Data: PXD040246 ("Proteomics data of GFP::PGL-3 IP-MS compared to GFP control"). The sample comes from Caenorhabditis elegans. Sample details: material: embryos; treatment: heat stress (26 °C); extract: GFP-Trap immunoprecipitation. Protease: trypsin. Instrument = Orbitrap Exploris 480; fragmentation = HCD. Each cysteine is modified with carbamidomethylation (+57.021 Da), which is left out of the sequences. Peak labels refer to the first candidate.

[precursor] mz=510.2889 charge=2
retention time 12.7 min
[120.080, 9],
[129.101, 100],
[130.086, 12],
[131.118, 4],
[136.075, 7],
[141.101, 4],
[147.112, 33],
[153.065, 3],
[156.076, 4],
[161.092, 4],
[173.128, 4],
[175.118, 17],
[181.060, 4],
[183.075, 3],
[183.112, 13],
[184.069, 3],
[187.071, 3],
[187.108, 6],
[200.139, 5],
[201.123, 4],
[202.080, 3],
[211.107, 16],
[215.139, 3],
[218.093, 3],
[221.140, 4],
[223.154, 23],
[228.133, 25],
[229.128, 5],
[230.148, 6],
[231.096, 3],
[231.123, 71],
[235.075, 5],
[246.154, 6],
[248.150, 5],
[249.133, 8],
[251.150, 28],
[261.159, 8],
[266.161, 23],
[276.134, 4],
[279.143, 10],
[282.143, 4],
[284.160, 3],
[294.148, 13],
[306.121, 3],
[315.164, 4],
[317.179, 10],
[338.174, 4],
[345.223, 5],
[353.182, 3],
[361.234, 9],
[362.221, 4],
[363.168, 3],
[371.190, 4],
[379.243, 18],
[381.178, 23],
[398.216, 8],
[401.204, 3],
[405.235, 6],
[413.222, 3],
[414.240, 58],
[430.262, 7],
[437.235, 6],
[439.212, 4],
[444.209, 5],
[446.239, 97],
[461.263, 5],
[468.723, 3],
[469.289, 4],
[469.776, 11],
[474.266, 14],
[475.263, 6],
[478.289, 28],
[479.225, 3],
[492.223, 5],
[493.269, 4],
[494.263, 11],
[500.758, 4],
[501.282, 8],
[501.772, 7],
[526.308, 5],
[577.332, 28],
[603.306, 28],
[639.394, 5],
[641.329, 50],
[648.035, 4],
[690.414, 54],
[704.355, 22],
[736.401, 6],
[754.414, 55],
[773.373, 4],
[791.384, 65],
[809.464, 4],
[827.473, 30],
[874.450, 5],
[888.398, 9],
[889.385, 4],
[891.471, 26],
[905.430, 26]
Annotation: y1 +K at 147.112; y2 +M[+15.9949] at 294.148; y3 +S at 381.178; y4 +L at 494.263; y5 +F at 641.329; y6 +I at 754.414; y7 +H at 891.471; y7²⁺ at 446.239; b2 +KH at 266.161; b3 +I at 379.243; b4 +F at 526.308; b5 +L at 639.394; b7²⁺ +SM[+15.9949] at 437.235; y1-H2O at 129.101; y1-NH3 at 130.086; y2-CH4SO at 230.148; y2-H2O at 276.134; y3-CH4SO at 317.179; y3-H2O at 363.168; y4-CH4SO at 430.262; y5-CH4SO at 577.332; y6-CH4SO at 690.414; y6-H2O at 736.401; y7-CH4SO at 827.473; y7-NH3 at 874.450; y7-CH4SO²⁺ at 414.240; b2-H2O at 248.150; b2-NH3 at 249.133; b3-H2O at 361.234; b3-NH3 at 362.221; b7-CH4SO at 809.464; parent-CH4SO²⁺ at 478.289; parent-H2O²⁺ at 501.282; parent-NH3²⁺ at 501.772; int(HIF) at 398.216; F immonium at 120.080
Top candidate: KHIFLSM[+15.9949]K, 0.99
Mods: oxidation on M7 | Chemical formula: C47H78N12O11S | Precursor error: -0.1 ppm | Backbone bonds with an ion: 7 of 7 | Protein: 60S ribosomal protein L29 (rpl-29, O45226) | Position in protein: 26-33 | Observed mass: 1018.563 Da | Order not fixed by the main ion series: none